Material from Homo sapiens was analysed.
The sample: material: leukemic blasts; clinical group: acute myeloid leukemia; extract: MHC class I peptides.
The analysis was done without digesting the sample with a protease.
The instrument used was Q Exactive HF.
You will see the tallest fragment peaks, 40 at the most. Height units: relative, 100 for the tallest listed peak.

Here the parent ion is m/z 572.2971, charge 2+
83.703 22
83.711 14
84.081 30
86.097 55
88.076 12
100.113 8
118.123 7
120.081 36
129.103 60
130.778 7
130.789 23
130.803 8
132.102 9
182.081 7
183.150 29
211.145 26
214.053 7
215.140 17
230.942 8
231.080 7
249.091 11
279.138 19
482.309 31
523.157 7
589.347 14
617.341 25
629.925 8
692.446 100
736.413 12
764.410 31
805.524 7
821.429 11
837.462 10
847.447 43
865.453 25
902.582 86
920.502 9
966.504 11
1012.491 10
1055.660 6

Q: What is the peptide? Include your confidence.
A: SPRYIFTM(+15.99)L
Certainty: high

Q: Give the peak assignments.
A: 132.10 = y1, 279.14 = y2, 617.34 = b5, 764.41 = b6, 865.45 = b7, 1012.49 = b8, 215.14 = y2-CH4SO, 847.45 = b7-H2O, 589.35 = a5, 736.41 = a6, 837.46 = a7, 86.10 = Imm-L/I, 120.08 = Imm-F

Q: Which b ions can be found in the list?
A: b5, b6, b7 and b8.